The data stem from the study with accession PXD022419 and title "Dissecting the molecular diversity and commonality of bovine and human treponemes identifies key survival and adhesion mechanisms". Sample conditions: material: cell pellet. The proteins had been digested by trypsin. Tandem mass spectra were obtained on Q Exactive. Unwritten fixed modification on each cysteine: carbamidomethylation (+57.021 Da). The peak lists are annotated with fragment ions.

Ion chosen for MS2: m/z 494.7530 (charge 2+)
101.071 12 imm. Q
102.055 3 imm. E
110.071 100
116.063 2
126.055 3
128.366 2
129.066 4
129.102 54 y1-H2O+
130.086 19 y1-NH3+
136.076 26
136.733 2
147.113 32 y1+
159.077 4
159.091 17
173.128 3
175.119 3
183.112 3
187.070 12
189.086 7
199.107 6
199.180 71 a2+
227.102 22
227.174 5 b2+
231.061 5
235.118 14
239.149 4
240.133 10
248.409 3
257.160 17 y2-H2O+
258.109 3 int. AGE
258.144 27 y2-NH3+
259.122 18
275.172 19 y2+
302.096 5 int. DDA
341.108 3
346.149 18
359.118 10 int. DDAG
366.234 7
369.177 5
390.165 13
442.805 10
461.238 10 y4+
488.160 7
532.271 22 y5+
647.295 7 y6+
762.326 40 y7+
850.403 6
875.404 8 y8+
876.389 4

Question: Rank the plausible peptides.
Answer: LIDDAGEQK
P(correct): 99%
Alternatives: none close

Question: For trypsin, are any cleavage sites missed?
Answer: No site was missed.

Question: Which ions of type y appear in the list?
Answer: y1, y2, y4, y5, y6, y7 and y8.